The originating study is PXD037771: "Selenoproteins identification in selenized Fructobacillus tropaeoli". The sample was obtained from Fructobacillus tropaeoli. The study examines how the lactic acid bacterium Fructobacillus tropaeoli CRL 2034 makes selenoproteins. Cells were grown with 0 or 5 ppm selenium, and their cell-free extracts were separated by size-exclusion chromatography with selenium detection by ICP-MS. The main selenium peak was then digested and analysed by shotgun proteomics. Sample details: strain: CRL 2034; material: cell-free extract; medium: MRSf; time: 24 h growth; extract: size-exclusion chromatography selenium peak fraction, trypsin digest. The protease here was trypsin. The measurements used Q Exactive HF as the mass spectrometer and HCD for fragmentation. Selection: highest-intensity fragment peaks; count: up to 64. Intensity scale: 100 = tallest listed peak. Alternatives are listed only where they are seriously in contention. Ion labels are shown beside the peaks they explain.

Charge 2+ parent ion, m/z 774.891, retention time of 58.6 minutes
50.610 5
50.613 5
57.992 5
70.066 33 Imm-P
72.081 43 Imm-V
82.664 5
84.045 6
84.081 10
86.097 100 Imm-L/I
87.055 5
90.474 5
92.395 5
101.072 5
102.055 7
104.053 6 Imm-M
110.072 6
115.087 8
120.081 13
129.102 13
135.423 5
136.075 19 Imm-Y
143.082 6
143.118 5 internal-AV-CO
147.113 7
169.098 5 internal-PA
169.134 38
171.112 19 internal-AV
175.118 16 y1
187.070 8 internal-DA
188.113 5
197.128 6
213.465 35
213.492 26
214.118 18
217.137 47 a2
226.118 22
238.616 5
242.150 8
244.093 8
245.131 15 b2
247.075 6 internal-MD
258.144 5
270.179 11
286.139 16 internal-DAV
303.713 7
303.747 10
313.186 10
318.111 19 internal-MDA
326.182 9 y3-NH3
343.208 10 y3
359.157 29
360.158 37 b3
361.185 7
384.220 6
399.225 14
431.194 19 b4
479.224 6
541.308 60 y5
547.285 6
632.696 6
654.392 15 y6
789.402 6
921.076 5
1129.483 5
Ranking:
#1 LMDAVDSYIPTPAR - 99%
Elemental formula: C68H109N17O22S | Monoisotopic mass: 1547.7654 Da | Observed mass: 1547.767 Da | Specificity: one end was not made by the enzyme